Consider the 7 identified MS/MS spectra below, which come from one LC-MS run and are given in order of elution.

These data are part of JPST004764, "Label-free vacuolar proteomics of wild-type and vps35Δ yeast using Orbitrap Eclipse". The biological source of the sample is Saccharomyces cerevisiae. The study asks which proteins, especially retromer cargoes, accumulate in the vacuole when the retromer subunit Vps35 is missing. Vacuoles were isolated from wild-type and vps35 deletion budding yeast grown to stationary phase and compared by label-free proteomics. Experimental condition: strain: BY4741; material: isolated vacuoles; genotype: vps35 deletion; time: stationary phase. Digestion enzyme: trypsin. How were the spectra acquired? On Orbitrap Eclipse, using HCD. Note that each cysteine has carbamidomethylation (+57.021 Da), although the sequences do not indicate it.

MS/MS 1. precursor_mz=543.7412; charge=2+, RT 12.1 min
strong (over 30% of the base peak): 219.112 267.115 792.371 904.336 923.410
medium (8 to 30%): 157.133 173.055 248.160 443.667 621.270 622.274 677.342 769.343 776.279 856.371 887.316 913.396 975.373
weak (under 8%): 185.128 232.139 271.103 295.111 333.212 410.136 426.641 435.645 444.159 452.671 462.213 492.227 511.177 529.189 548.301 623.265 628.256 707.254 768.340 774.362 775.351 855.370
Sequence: YMDENTSVK
Posterior probability: 99%
Calculated monoisotopic mass: 1085.4699 Da; Explained intensity: 41%
Peak labels: y7 = 792.371 | a2 = 267.115 | y8 = 923.410 | y6 = 677.342 | y5 = 548.301 | b2 = 295.111 | y7-H2O = 774.362 | y3 = 333.212 | b3 = 410.136 | y7-NH3 = 775.351 | y8(2+) = 462.213

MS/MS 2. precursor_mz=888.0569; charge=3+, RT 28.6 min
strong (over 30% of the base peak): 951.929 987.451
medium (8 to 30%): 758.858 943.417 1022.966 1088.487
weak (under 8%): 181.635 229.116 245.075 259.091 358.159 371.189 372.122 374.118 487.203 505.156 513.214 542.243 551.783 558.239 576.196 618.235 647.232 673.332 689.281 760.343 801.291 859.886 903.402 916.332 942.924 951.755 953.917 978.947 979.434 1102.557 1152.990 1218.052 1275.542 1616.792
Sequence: IDEEMAAPSSDGNAGDDNLREVNSR
Posterior probability: 90%
Calculated monoisotopic mass: 2661.1573 Da; Explained intensity: 80%
Peak labels: y18(2+) = 951.929 | y19(2+) = 987.451 | y20(2+) = 1022.966 | y14(2+) = 758.858 | y21(2+) = 1088.487 | y18-NH3(2+) = 943.417 | DEE internal = 374.118 | b2 = 229.116 | b4 = 487.203 | y18-H2O(2+) = 942.924 | DE internal = 245.075 | b3 = 358.159 | y9 = 1102.557 | EE internal = 259.091 | y9(2+) = 551.783 | y17(2+) = 903.402 | DEEM internal = 505.156 | b6 = 689.281 | y16(2+) = 859.886 | y12(2+) = 673.332

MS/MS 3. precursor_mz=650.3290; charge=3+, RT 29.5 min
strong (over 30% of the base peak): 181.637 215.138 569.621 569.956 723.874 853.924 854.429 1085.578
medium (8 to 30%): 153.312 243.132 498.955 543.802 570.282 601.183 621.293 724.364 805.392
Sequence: IEPYHSHPLEDNLSLGK
Posterior probability: 90%
Calculated monoisotopic mass: 1947.9690 Da; Explained intensity: 63%
Peak labels: y15(2+) M+1 = 854.429 | a2 = 215.138 | y15(3+) M+1 = 569.956 | y15(2+) = 853.924 | y15(3+) = 569.621 | y10 = 1085.578 | b2 = 243.132 | y14(2+) = 805.392

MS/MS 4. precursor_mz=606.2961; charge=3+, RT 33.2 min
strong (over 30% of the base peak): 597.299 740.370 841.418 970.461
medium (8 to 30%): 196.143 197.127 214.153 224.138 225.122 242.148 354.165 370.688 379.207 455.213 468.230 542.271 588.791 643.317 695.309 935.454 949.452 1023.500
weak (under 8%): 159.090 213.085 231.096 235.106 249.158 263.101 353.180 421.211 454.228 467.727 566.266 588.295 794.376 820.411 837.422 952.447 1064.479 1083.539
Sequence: HNSLNEVWYYNHLK
Posterior probability: 90%
Calculated monoisotopic mass: 1815.8693 Da; Explained intensity: 8%
Peak labels: b6 = 695.309 | y7 = 1023.500 | y6 = 837.422 | b7 = 794.376 | imm(W) = 159.090 | b5 = 566.266

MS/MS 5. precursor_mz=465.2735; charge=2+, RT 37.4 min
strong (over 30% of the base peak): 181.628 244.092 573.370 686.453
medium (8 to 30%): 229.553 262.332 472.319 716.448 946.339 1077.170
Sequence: DQLTLALR
Posterior probability: 90%
Calculated monoisotopic mass: 928.5342 Da; Explained intensity: 66%
Peak labels: y6 = 686.453 | y5 = 573.370 | b2 = 244.092 | y4 = 472.319

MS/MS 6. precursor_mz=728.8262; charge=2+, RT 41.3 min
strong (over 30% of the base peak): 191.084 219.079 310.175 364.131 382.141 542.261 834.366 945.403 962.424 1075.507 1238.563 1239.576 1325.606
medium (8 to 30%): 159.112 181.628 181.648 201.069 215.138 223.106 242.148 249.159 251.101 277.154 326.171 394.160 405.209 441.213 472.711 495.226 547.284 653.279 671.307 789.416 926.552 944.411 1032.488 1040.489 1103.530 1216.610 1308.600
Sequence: MSYLQYETMYK
Posterior probability: 99%
Calculated monoisotopic mass: 1455.6414 Da; Explained intensity: 83%
Peak labels: y6 = 834.366 | y7 = 962.424 | b3-H2O = 364.131 | y8 = 1075.507 | y7-NH3 = 945.403 | b3 = 382.141 | y9 M+1 = 1239.576 | a2 = 191.084 | y10 = 1325.606 | y4 = 542.261 | y9 = 1238.563 | b2 = 219.079 | y2 = 310.175 | y5 = 671.307 | YL-CO internal = 249.159 | y7-H2O = 944.411 | SY-CO internal = 223.106 | SY internal = 251.101 | y3 = 441.213 | b4 = 495.226 | y7-H2O(2+) = 472.711 | YET internal = 394.160 | YL internal = 277.154 | YLQ internal = 405.209 | b2-H2O = 201.069 | LQ internal = 242.148

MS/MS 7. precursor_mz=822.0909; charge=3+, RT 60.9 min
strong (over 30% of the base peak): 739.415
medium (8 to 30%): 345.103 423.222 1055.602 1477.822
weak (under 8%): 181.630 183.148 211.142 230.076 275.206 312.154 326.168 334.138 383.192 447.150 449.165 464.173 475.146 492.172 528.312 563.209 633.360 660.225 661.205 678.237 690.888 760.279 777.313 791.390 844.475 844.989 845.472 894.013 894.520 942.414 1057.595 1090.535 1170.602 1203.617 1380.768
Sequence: DNDFADVPIPPIDPQELEALKK
Posterior probability: 90%
Calculated monoisotopic mass: 2463.2533 Da; Explained intensity: 88%
Peak labels: y13(2+) = 739.415 | b3 = 345.103 | y13 = 1477.822 | y9 = 1055.602 | PPID internal = 423.222 | y12 = 1380.768 | PI-CO internal = 183.148 | b2 = 230.076 | PI internal = 211.142 | b4 = 492.172 | b5 = 563.209 | y12(2+) = 690.888 | DFA internal = 334.138 | DVP internal = 312.154 | b7 = 777.313 | b6 = 678.237 | y16(2+) M+1 = 894.520 | DFAD internal = 449.165 | a4 = 464.173 | b7-NH3 = 760.279 | PID internal = 326.168 | y9(2+) = 528.312 | y15(2+) = 844.475 | b6-NH3 = 661.205 | y2 = 275.206 | b4-NH3 = 475.146 | b6-H2O = 660.225 | ADVP internal = 383.192 | y11-H2O(2+) = 633.360 | y16(2+) = 894.013